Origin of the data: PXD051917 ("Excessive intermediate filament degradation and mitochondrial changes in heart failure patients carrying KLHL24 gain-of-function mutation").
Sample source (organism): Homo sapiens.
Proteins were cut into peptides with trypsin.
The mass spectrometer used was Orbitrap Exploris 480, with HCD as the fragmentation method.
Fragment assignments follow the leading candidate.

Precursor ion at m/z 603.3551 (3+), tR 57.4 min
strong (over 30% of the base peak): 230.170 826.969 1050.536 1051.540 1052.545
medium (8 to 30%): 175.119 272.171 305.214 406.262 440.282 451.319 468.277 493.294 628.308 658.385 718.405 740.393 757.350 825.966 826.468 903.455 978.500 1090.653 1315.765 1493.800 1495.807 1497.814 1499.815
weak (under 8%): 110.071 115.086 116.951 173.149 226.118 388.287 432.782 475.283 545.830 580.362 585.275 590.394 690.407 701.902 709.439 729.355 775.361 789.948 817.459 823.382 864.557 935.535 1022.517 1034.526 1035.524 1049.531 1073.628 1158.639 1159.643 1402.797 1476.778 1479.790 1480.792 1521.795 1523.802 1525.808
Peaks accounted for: 175.119 = y1 | 864.557 = y5 | 432.782 = y5 2+ | 1090.653 = y7 | 545.830 = y7 2+ | 1315.765 = y9 | 658.385 = y9 2+ | 1402.797 = y10 | 701.902 = y10 2+ | 406.262 = b1 | 493.294 = b2 | 718.405 = b4 | 590.394 = y2-NH3 | 1073.628 = y7-NH3 | 475.283 = b2-H2O | 690.407 = a4 | 305.214 = tag ion
Interpretation: [TMTpro]-TSPQPESGIK[TMTpro]R
Confidence: almost certain
Close rivals: none in contention
Monoisotopic mass: 1807.0449 Da
Error: -0.8 ppm
Share of listed intensity explained: 20%
Species: Homo sapiens
Order taken from the database: P3-Q4, P5-E6, S7-K10